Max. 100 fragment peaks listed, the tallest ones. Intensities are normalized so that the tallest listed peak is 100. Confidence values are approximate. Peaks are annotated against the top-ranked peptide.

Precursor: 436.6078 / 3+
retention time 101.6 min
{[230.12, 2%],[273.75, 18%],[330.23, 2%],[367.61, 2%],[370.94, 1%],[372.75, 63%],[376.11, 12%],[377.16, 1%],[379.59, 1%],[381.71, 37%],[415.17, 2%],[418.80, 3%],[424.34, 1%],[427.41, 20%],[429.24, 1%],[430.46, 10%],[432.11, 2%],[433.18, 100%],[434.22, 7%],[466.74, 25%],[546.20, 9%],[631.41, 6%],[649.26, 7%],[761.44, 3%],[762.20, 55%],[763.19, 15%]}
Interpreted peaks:
- y1 +K[TMT6plex], 376.11
- y2 +G, 433.18
- y3 +L, 546.20
- y3++, 273.75
- y4++ +L, 330.23
- b4, 649.26
- b5 +L, 762.20
- b5++, 381.71
- b7++ +LG, 466.74
- b5-H2O++, 372.75
- prec-H2O+++, 430.46
- y1 M+1, 377.16
- y2 M+1, 434.22
- b5 M+1, 763.19
Possible peptides:
#1 [TMT6plex]-NAFSLLGK[TMT6plex]: confident
Mods: a TMT 6/10/11-plex tag on the N-terminus and a TMT 6/10/11-plex tag on K8 | Molecular formula: C55[13C]8H104N12[15N]2O15 | Calculated mass: 1306.8015 Da | Mass error: +0.1 ppm | Matched intensity: 89% | Cleavages seen: 4 of 7 | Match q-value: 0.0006 | Observed mass: 1306.802 Da

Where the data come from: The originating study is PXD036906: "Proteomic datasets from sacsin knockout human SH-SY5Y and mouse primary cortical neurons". The sample originates from Mus musculus. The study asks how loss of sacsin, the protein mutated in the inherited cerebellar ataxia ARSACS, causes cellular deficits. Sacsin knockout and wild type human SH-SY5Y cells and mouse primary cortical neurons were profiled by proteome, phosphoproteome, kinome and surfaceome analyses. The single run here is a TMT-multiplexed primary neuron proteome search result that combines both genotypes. Protease for the digest: trypsin. These are CID spectra. MS2 resolution: low (0.5 m/z tolerance).